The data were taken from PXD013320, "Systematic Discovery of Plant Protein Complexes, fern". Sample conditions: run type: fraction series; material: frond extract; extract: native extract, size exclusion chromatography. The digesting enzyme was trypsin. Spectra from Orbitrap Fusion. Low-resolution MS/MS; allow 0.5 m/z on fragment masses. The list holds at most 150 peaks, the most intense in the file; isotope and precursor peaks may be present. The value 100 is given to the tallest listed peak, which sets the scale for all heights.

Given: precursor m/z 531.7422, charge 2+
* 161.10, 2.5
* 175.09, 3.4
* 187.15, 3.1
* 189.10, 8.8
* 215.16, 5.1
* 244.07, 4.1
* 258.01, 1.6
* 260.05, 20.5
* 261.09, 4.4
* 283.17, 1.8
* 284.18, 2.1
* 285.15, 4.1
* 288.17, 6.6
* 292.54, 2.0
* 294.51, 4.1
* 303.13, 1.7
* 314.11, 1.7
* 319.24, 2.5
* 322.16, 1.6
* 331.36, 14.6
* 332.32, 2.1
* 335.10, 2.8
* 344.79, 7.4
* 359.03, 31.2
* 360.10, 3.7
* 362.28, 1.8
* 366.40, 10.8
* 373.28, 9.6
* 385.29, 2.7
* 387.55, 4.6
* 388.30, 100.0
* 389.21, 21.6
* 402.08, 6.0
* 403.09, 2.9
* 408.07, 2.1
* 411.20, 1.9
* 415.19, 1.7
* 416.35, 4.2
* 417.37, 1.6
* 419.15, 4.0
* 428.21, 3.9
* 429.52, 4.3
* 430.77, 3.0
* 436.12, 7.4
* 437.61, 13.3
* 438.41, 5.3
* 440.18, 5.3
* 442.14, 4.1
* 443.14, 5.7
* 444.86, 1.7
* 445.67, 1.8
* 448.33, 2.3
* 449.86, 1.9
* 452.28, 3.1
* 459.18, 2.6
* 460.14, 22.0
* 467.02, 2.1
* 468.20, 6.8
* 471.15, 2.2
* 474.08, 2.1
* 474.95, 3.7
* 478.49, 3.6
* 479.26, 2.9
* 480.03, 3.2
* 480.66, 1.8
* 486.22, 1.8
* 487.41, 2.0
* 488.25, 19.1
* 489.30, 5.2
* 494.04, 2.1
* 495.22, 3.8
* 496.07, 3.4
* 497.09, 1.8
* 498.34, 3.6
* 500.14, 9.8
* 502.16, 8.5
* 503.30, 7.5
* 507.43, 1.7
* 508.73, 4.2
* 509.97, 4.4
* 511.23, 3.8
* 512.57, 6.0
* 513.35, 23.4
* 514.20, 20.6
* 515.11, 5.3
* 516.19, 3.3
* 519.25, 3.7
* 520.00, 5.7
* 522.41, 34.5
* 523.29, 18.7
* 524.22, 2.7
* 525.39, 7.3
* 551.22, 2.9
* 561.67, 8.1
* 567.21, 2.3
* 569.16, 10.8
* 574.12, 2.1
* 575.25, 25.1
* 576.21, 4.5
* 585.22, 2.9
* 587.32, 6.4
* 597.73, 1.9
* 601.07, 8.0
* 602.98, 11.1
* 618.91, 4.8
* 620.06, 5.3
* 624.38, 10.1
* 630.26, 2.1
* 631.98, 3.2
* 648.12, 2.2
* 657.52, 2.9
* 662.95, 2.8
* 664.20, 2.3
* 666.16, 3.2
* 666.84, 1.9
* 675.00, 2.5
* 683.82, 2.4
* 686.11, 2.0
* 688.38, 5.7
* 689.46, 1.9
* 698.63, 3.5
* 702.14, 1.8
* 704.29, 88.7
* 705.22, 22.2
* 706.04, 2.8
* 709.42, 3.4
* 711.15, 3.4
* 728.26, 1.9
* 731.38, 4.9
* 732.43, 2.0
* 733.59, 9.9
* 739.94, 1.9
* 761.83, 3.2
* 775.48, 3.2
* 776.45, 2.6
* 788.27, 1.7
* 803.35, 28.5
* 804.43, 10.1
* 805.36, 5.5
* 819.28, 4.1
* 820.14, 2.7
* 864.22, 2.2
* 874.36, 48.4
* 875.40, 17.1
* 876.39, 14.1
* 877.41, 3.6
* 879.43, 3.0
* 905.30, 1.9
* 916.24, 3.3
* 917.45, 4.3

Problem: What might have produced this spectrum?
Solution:
1. GMAVEDPSEK (99%)

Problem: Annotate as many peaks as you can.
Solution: 161.10 (a2); 189.10 (b2); 260.05 (b3); 359.03 (b4); 360.10 (b4 isotope); 437.61 (y8++); 442.14 (y4-H2O); 443.14 (y4-NH3); 460.14 (y4); 488.25 (b5); 489.30 (b5 isotope); 522.41 (precursor-H2O++); 575.25 (y5); 576.21 (y5 isotope); 585.22 (b6-H2O); 704.29 (y6); 705.22 (y6 isotope); 803.35 (y7); 804.43 (y7 isotope); 874.36 (y8); 875.40 (y8 isotope); 916.24 (b9)